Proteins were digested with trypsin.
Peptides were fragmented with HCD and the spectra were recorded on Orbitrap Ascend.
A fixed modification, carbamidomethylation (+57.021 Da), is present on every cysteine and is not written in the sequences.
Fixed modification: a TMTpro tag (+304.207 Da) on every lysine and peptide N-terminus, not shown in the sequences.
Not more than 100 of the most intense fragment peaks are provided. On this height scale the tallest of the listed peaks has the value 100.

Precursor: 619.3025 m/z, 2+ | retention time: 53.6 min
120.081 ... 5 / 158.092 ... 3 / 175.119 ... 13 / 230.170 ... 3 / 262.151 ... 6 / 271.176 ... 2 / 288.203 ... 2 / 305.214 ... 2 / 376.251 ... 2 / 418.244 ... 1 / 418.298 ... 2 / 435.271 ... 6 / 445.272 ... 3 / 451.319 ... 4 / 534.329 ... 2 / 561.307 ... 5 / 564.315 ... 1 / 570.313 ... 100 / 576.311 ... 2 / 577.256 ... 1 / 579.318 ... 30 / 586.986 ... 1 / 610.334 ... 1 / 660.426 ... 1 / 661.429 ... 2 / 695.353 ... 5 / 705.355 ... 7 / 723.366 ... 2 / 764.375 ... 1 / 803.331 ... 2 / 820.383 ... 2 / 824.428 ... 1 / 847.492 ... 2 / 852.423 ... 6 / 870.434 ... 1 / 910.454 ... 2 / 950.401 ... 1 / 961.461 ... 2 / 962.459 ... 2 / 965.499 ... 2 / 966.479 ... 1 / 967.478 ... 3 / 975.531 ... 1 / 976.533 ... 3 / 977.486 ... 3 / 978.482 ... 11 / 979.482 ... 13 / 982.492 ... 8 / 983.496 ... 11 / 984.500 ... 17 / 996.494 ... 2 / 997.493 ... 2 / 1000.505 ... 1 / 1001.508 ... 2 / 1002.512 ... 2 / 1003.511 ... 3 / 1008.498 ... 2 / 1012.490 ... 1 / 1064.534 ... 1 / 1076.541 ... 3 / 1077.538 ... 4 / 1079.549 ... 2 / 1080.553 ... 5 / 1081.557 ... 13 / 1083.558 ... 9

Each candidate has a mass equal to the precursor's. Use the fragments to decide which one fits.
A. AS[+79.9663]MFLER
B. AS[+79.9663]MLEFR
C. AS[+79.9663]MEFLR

The answer is AS[+79.9663]MEFLR, option C. Matches (b and y ions) = 4 for A, 4 for B and 8 for C.

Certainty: 99%
Ions assigned: immonium F = 120.08, y(1)-NH3 = 158.09, y(1) = 175.12, y(2)-NH3 = 271.18, y(2) = 288.20, tag ion = 305.21, b(1) = 376.25, y(3)-NH3 = 418.24, y(3) = 435.27, b(2)-H3PO4 = 445.27, y(4) = 564.32, parent-H3PO4 2+ = 570.31, b(3)-H3PO4 = 576.31, y(5) = 695.35, b(4)-H3PO4 = 705.36, y(6)-H3PO4 = 764.38, b(4) = 803.33, b(5)-H3PO4 = 852.42, b(5) = 950.40, b(6)-H3PO4 = 965.50